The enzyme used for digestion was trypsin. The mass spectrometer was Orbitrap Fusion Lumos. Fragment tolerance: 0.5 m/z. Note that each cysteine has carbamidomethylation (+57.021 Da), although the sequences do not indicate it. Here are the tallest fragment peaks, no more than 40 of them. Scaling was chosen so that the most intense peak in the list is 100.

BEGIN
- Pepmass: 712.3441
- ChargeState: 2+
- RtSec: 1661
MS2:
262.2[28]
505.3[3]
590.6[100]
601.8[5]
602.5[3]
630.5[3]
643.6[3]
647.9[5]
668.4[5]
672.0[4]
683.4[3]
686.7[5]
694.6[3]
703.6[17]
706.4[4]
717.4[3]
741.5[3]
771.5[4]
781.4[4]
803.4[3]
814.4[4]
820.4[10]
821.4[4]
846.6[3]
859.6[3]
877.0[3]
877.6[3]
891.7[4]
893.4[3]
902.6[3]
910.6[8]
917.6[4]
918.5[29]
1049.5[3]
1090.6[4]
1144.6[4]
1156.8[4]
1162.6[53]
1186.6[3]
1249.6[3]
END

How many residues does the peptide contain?
12 residues.

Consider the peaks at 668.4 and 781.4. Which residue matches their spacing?
For a gap of 113.0, the match is leucine or isoleucine (L/I), with residue mass 113.1.

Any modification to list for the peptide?
Modifications to report: none.

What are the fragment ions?
| m/z | ion |
|---|---|
| 262.2 | y2 |
| 505.3 | y5 |
| 668.4 | y6 |
| 781.4 | y7 |
| 910.6 | y8 |
| 590.6 | y10^2 |
| 647.9 | y11^2 |
| 1162.6 | b10 |
| 1249.6 | b11 |
| 893.4 | y8-NH3 |
| 1049.5 | y9-NH3 |
| 1144.6 | b10-H2O |
| 703.6 | p-H2O^2 |

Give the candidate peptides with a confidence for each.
{"EDIRELYGADSR": "99%"}

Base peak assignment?
The ion at m/z 590.6 is y10^2, corresponding to the last 10 residues (IRELYGADSR), charge 2+.